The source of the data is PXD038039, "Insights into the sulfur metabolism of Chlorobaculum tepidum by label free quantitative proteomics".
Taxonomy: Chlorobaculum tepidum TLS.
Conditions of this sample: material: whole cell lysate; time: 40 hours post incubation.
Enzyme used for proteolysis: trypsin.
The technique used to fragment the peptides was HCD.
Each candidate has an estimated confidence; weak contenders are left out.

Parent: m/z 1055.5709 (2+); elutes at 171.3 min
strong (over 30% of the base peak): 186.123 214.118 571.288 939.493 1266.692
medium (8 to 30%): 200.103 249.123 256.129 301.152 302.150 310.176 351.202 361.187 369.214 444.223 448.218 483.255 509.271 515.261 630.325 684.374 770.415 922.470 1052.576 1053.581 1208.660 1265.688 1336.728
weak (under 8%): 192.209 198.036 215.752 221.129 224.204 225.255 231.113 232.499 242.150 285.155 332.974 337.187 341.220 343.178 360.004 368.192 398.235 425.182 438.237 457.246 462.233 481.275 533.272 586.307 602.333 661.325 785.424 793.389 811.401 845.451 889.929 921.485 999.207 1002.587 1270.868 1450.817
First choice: NVFTAQLAGGVLPGTINFYK
How sure: confident, 99%
Alternatives: none close
Modifications: none | Chemical formula: C99H152N24O27 | Share of listed intensity explained: 77% | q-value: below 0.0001 | Protein: Outer membrane protein assembly factor BamA (CT0266, Q8KFQ6) | Protein positions: 644-663 | Species: Chlorobaculum tepidum | Precursor neutral mass: 2109.127 Da | Residues whose order the peaks leave open: N1-V2, G10-V11, P13-G14, Y19-K20
Peak labels: 186.123 [a2], 200.103 [internal AQ], 214.118 [b2], 221.129 [internal FT-CO], 231.113 [internal FT-H2O], 242.150 [internal QL], 249.123 [internal FT], 256.129 [internal PGT], 285.155 [internal AGGV], 301.152 [internal TAQ], 310.176 [y2], 343.178 [b3-H2O], 361.187 [b3], 369.214 [internal LPGT], 425.182 [internal NFY], 444.223 [b4-H2O], 448.218 [internal FTAQ], 457.246 [y3], 462.233 [b4], 483.255 [internal PGTIN], 515.261 [b5-H2O], 533.272 [b5], 571.288 [y4], 630.325 [internal PGTINF], 661.325 [b6], 684.374 [y5], 785.424 [y6], 845.451 [b8], 921.485 [y8-H2O], 922.470 [y8-NH3], 939.493 [y8], 1052.576 [y9], 1053.581 [y9 isotope], 1208.660 [y11], 1265.688 [y12], 1266.692 [y12 isotope], 1336.728 [y13]